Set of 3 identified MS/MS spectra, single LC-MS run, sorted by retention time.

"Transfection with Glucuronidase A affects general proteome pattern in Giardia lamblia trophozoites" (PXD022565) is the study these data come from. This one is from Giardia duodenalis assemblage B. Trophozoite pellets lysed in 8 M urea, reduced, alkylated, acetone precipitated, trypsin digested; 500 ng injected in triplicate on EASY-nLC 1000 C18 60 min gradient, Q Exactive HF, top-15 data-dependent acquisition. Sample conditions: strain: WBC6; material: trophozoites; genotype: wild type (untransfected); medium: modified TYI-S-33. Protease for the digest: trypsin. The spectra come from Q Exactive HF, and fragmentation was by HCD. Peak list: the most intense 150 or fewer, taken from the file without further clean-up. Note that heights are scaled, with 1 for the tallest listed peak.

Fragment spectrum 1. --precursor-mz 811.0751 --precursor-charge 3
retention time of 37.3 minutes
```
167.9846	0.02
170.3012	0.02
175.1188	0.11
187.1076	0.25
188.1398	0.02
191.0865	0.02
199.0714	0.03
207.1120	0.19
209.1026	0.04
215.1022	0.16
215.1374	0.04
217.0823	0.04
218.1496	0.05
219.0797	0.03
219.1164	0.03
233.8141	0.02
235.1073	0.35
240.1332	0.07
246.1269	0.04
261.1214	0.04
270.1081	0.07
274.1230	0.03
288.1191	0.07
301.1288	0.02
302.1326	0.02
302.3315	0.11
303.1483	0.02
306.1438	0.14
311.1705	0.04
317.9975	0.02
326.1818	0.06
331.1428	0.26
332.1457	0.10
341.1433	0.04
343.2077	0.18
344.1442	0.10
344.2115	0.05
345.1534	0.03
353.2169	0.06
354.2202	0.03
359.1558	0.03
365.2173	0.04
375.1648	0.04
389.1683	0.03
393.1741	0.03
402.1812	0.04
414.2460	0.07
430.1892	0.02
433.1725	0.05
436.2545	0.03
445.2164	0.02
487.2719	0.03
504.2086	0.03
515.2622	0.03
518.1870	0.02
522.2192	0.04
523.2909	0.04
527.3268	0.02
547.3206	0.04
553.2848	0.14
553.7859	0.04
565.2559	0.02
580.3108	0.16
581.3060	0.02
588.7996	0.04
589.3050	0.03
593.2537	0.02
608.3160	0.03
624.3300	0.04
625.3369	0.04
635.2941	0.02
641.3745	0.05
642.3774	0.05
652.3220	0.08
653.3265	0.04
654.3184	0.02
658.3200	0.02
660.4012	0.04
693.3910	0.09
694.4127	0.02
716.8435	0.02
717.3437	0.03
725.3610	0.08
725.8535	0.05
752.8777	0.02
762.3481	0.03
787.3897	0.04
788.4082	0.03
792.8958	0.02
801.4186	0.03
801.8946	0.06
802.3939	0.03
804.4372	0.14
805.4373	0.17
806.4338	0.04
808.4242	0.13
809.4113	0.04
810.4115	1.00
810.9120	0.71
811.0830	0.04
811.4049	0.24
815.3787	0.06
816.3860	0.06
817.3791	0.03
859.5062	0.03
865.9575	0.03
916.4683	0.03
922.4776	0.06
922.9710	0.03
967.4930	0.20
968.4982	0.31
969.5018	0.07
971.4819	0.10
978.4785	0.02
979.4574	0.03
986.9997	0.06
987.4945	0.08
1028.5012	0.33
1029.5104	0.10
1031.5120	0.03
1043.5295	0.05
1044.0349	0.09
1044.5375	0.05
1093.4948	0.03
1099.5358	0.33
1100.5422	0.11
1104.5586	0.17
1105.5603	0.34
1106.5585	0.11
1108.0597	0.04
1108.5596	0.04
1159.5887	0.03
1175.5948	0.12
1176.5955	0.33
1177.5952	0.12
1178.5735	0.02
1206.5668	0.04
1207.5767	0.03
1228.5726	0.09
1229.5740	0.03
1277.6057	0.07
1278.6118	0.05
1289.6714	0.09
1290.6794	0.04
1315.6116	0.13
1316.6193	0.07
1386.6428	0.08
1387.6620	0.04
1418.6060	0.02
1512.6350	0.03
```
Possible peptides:
- DVELENLNTELKDQQDEIKR via the M+2 peak (confidence 85%)
PTMs: none | Molecular formula: C101H169N29O40 | Observed mass: 2430.203 Da (M+2 peak)
Peak identities:
810.4115  precursor(3+)
1028.5012  b9
1099.5358  y18-NH3(2+)
187.1076  a2
580.3108  y9(2+)
215.1022  b2
175.1188  y1
344.1442  b3
1029.5104  b9 iso1
1044.0349  y17(2+) iso1
987.4945  y16(2+) iso1
986.9997  y16(2+)
922.4776  y15(2+)
1044.5375  y17(2+) iso2
1043.5295  y17(2+)
1108.5596  y18(2+) iso1
1108.0597  y18(2+)
922.9710  y15(2+) iso1
1031.5120  y8
527.3268  y4-H2O
978.4785  y16-NH3(2+)

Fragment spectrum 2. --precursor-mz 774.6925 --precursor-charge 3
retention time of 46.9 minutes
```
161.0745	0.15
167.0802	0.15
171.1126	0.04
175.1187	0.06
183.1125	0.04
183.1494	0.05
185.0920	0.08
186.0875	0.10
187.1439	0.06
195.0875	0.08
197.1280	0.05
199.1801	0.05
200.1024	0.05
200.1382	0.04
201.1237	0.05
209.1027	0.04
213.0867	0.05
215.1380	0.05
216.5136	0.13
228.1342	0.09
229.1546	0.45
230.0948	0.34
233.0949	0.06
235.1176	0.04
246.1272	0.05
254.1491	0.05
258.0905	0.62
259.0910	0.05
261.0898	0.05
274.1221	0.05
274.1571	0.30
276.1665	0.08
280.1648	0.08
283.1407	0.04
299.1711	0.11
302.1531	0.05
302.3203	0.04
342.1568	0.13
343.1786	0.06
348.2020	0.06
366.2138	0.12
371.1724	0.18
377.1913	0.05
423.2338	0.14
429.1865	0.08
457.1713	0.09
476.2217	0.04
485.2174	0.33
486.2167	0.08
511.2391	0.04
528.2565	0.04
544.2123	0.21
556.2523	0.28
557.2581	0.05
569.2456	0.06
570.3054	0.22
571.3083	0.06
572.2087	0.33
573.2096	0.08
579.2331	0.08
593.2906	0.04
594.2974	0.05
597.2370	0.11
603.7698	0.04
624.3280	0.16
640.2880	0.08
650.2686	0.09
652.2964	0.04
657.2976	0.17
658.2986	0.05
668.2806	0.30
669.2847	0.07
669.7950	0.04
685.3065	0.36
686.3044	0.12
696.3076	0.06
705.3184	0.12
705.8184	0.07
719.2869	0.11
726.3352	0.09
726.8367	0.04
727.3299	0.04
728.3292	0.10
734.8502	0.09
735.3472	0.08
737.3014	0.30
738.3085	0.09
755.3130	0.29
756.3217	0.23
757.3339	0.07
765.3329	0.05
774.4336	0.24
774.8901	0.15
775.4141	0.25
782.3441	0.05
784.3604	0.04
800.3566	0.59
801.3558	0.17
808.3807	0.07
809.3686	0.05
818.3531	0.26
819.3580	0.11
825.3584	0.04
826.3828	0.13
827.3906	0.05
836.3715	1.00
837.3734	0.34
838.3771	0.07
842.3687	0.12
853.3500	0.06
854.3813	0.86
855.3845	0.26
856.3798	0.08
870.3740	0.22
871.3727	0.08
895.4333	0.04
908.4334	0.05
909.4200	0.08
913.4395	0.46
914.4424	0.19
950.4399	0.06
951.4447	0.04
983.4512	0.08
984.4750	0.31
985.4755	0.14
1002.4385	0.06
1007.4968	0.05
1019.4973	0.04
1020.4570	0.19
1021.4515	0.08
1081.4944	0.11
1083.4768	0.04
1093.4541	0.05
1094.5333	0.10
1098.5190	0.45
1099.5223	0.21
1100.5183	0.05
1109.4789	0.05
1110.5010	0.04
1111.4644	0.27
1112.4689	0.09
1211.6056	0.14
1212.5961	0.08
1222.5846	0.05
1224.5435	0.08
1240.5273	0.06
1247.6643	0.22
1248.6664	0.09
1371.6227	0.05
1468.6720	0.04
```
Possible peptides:
- EMAQHASVPC[Carbamidomethyl]INALDDFGHPL (confidence 99%)
PTMs: carbamidomethylation on C10 | Molecular formula: C100H152N28O32S2 | Observed mass: 2321.056 Da
Peak identities:
836.3715  b8-H2O
854.3813  b8
258.0905  int. PC[Carbamidomethyl]
800.3566  y7
913.4395  y8
1098.5190  y10
229.1546  y2
230.0948  int. PC[Carbamidomethyl]-CO
837.3734  b8-H2O iso1
485.2174  int. PC[Carbamidomethyl]IN
984.4750  y9
668.2806  b6
737.3014  b7-H2O
755.3130  b7
556.2523  int. PC[Carbamidomethyl]INA
1111.4644  b10
855.3845  b8 iso1
756.3217  b7 iso1
570.3054  y5
1099.5223  y10 iso1
914.4424  y8 iso1
371.1724  int. PC[Carbamidomethyl]I
801.3558  y7 iso1
1211.6056  y11
985.4755  y9 iso1
423.2338  y4
826.3828  a8
342.1568  int. FGH
705.3184  b13(2+)
366.2138  y3
1081.4944  y10-NH3
299.1711  int. INA
186.0875  int. NA
734.8502  y13(2+)
228.1342  int. IN
1112.4689  b10 iso1
650.2686  b6-H2O
726.3352  y13-NH3(2+)
738.3085  b7-H2O iso1
486.2167  int. PC[Carbamidomethyl]IN iso1
735.3472  y13(2+) iso1
195.0875  int. GH
579.2331  b5-H2O
1224.5435  b11
640.2880  a6
669.2847  b6 iso1
705.8184  b13(2+) iso1
838.3771  b8-H2O iso2
233.0949  a2
348.2020  y3-H2O
696.3076  b13-H2O(2+)
571.3083  y5 iso1
1093.4541  b10-H2O
557.2581  int. PC[Carbamidomethyl]INA iso1
246.1272  int. C[Carbamidomethyl]I-CO
274.1221  int. C[Carbamidomethyl]I
200.1024  int. AQ
782.3441  y7-H2O
261.0898  b2
827.3906  a8 iso1
259.0910  int. PC[Carbamidomethyl] iso1
1100.5183  y10 iso2
197.1280  int. VP
1371.6227  y12
209.1027  int. HA
200.1382  int. IN-CO
1468.6720  y13
669.7950  b12(2+)
603.7698  b11-H2O(2+)
1083.4768  a10
476.2217  b9(2+)
726.8367  y13-NH3(2+) iso1
235.1176  int. HP
895.4333  y8-H2O

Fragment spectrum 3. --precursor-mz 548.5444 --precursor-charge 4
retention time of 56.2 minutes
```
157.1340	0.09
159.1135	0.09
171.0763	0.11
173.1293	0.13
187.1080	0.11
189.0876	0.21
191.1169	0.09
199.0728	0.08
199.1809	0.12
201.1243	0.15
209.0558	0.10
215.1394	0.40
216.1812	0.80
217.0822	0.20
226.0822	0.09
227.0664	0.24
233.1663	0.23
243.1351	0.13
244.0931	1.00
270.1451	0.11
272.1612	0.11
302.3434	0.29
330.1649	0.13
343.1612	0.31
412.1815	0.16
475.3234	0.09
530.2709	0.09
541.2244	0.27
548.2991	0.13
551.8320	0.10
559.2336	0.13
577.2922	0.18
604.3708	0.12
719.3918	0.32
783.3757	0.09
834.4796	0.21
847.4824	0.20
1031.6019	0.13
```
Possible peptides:
- DQVSELESSLAALKDELSKK via the M+1 peak (confidence 90%)
PTMs: none | Molecular formula: C93H160N24O36 | Observed mass: 2190.148 Da (M+1 peak)
Peak identities:
244.0931  b2
215.1394  int. EL-CO
719.3918  y6
343.1612  b3
541.2244  b5-H2O
227.0664  b2-NH3
189.0876  int. SE-CO
847.4824  y7
217.0822  int. SE
412.1815  b4-H2O
201.1243  int. SL
1031.6019  y9
559.2336  b5
330.1649  int. SEL
173.1293  int. SL-CO
243.1351  int. EL
604.3708  y5
272.1612  int. SLA
187.1080  int. VS
551.8320  y10(2+)
159.1135  y4(3+)
226.0822  b2-H2O
475.3234  y4
199.0728  int. SE-H2O